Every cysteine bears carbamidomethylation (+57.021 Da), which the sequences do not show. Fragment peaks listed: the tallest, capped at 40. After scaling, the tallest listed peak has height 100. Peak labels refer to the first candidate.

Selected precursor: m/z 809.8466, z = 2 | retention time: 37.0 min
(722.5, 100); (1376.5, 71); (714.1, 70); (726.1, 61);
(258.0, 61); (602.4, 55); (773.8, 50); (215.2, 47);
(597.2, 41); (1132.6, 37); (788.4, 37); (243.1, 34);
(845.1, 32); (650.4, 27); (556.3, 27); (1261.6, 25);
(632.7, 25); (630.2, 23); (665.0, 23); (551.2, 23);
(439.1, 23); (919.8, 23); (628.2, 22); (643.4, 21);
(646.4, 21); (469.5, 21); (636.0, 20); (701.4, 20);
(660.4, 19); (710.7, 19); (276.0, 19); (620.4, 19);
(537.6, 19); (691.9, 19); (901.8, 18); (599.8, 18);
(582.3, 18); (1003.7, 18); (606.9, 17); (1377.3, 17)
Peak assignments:
276.0  y2 +TR
439.1  y3 +Y
701.4  y5 +VY
788.4  y6 +S
1132.6  y9 +DDN
1261.6  y10 +E
1376.5  y11 +D
243.1  b2 +LE
215.2  a2
602.4  y4 or b5
First choice: LEDEDDNSVYYTR
ID confidence: very strong
Modifications: none | Chemical formula: C68H99N17O29 | Intensity explained: 29% | Residues whose order the peaks leave open: L1-E2, D5-N7, V9-Y10, T12-R13

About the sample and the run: Proteins were digested with trypsin. The instrument was Orbitrap Fusion, and the fragmentation method was HCD. Expect fragment mass errors of up to 0.5 m/z.